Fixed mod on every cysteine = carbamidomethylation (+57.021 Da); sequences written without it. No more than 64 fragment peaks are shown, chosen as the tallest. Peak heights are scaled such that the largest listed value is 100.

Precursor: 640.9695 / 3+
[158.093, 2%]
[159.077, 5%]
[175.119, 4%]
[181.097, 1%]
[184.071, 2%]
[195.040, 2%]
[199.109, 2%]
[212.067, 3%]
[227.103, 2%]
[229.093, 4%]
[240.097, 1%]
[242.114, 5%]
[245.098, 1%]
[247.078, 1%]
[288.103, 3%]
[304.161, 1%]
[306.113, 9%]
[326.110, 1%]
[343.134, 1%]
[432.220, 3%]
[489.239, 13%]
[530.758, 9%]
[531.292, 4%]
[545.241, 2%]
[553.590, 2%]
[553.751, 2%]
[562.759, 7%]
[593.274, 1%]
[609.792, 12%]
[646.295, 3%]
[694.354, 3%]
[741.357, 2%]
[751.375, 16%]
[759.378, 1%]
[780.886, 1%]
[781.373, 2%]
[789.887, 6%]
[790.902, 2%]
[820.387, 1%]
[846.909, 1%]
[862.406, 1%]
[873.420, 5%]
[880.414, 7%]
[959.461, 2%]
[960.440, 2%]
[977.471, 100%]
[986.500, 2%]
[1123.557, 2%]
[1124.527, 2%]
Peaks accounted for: 158.093 y1-17 | 175.119 y1 | 212.067 b2-17 | 229.093 b2 | 326.110 b3-17 | 343.134 b3 | 646.295 y5 | 741.357 y12^2+ | 759.378 y6 | 780.886 y13-18^2+ | 781.373 y13-17^2+ | 789.887 y13^2+ | 846.909 y14^2+ | 873.420 y7 | 986.500 y8 | 1123.557 y9
Shortlist:
1) NNNPTQEHININENNR	very strong, 99%
PTMs: none
Calculated monoisotopic mass: 1919.8834 Da
Intensity explained: 16%
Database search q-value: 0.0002
Observed mass: 1919.887 Da
Order not shown by the fragments: T5-E7, N12-N15
Likely co-fragmented peptide: SAM[Oxidation]PEGYVQER (2+), giving 159.077 b2 | 304.161 y2 | 306.113 b3 | 432.220 y3 | 531.292 y4 | 694.354 y5 | 751.375 y6 | 880.414 y7 | 977.471 y8

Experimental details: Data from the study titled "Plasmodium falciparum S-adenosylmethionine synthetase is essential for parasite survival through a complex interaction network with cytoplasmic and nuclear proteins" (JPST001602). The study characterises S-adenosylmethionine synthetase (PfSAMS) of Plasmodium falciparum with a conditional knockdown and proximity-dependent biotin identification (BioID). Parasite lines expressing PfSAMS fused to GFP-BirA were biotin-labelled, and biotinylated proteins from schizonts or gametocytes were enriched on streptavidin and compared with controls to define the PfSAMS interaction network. Experimental condition: organism: Plasmodium falciparum; strain: NF54; extract: streptavidin pull-down of biotinylated proteins; method: nanoLC-MS/MS Orbitrap Exploris 480 DDA positive mode. Proteins were proteolysed with trypsin. Fragmentation type: HCD.